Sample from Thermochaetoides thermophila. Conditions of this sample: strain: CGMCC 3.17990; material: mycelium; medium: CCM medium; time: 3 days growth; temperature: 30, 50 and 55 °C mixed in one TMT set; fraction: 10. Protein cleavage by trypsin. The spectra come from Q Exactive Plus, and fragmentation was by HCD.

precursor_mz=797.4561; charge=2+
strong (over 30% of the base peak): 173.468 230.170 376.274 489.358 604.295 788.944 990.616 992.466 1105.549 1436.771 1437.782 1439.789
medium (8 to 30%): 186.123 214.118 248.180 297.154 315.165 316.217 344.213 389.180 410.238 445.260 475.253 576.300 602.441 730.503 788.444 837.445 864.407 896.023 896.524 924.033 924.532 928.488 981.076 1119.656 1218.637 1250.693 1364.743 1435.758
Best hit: (+229.16)-NMEPYQILK(+229.16) 0.99
Modifications: a TMT 6/10/11-plex tag on the N-terminus and a TMT 6/10/11-plex tag on K9 | Molecular formula: C67[13C]8H122N14[15N]2O19S | Calculated monoisotopic mass: 1592.9002 Da | Cleavages seen: 7 of 8 | Protein match: Large ribosomal subunit protein mL43 (CTHT_0025660, G0S614)
Fragment matches: 230.170 tag ion | 316.217 a1+ | 344.213 b1+ | 376.274 y1+ | 389.180 int. PYQ | 475.253 b2+ | 489.358 y2+ | 576.300 a3+ | 602.441 y3+ | 604.295 b3+ | 730.503 y4+ | 788.444 precursor-H2O++ | 788.944 precursor-NH3++ | 864.407 b5+ | 990.616 y6+ | 992.466 b6+ | 1105.549 b7+ | 1119.656 y7+ | 1218.637 b8+ | 1250.693 y8+